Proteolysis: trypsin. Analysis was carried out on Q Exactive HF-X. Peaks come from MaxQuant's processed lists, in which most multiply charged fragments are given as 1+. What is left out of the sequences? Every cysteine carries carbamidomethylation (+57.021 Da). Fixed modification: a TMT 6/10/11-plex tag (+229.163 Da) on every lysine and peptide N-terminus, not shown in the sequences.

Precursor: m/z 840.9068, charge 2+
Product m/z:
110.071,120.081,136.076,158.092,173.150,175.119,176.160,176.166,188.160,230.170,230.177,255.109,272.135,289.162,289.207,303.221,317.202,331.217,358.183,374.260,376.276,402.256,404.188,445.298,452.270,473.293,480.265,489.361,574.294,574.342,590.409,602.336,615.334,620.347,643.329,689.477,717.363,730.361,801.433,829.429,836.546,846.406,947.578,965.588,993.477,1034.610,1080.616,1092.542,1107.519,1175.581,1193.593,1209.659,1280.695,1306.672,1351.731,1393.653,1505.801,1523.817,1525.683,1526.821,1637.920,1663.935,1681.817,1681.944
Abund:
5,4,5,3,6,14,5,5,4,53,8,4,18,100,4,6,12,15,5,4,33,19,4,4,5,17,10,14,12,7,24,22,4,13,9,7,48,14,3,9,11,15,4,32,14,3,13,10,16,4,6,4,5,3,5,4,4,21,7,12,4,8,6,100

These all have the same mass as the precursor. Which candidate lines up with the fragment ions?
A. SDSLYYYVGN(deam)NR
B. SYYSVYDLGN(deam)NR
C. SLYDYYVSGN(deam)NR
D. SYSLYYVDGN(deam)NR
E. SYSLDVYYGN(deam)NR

B = SYYSVYDLGN(deam)NR. Ion matches (b and y): 4 for A, 10 for B, 4 for C, 5 for D and 5 for E.

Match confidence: almost certain
Fragment matches: 289.162 -> y2, 230.170 -> intact tag, 272.135 -> y2-NH3, 1107.519 -> b7, 175.119 -> y1, 730.361 -> b4, 574.294 -> y5, 317.202 -> b1, 480.265 -> b2, 829.429 -> b5, 643.329 -> b3, 136.076 -> immonium Y, 452.270 -> a2, 404.188 -> y3, 289.207 -> a1, 615.334 -> a3, 158.092 -> y1-NH3, 801.433 -> a5